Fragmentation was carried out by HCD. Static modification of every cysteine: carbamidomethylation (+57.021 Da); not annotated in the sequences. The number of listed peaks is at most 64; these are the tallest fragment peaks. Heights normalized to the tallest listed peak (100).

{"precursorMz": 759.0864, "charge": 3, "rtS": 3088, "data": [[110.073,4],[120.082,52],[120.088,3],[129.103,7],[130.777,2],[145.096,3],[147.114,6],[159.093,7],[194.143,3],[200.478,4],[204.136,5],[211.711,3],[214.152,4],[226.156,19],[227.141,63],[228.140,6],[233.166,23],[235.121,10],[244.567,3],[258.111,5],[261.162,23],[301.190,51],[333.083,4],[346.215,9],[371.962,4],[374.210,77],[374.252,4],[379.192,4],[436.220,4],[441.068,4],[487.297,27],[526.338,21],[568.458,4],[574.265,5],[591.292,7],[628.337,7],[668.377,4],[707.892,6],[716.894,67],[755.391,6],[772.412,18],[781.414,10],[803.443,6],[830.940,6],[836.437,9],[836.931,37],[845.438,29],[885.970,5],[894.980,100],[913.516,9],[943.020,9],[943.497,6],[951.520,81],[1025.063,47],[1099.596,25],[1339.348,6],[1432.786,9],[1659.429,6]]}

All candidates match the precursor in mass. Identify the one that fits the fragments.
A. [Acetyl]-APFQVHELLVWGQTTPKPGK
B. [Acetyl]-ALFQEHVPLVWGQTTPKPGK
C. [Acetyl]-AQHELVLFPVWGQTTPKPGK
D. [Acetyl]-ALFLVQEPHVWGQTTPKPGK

Result: D, [Acetyl]-ALFLVQEPHVWGQTTPKPGK. b and y ions matched to peaks: 6 for A, 10 for B, 6 for C and 16 for D.

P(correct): 0.99
Assigned peaks: 894.980 y16++, 951.520 y17++, 374.210 b3, 716.894 y13++, 227.141 b2, 120.082 Imm-F, 301.190 y3, 1025.063 y18++, 836.931 y15-NH3++, 845.438 y15++, 487.297 b4, 1099.596 y10, 233.166 internal LF-CO, 261.162 internal LF, 526.338 y5, 226.156 internal PK, 772.412 y14-H2O++, 235.121 internal PH, 781.414 y14++, 943.020 y17-NH3++, 1432.786 y13, 836.437 y15-H2O++, 913.516 y9, 346.215 a3, 129.103 y1-H2O, 159.093 Imm-W, 707.892 y13-H2O++, 147.114 y1, 204.136 y2, 885.970 y16-H2O++, 258.111 internal QE, 110.073 Imm-H